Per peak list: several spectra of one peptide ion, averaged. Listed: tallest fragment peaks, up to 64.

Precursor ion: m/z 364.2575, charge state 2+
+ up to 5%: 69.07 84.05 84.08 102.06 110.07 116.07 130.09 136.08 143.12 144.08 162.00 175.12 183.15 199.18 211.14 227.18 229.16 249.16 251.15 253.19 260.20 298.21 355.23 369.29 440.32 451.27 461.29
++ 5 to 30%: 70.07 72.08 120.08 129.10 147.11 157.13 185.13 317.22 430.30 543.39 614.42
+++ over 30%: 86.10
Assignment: IALLGLK, probability 0.99
Molecular formula: C35H66N8O8
Explained intensity: 76%
Bonds covered: 6 of 6
Stretches of unproven order: none
Annotated peaks:
147.11 → y1
260.20 → y2
317.22 → y3
430.30 → y4
543.39 → y5
614.42 → y6
185.13 → b2
298.21 → b3
129.10 → y1-H2O
130.09 → y1-NH3
157.13 → a2
199.18 → int LL-CO
227.18 → int LL
355.23 → int ALLG
84.08 → K-NH3 immonium
86.10 → L/I immonium

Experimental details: Sample organism: Escherichia coli. Precursors were fragmented using HCD.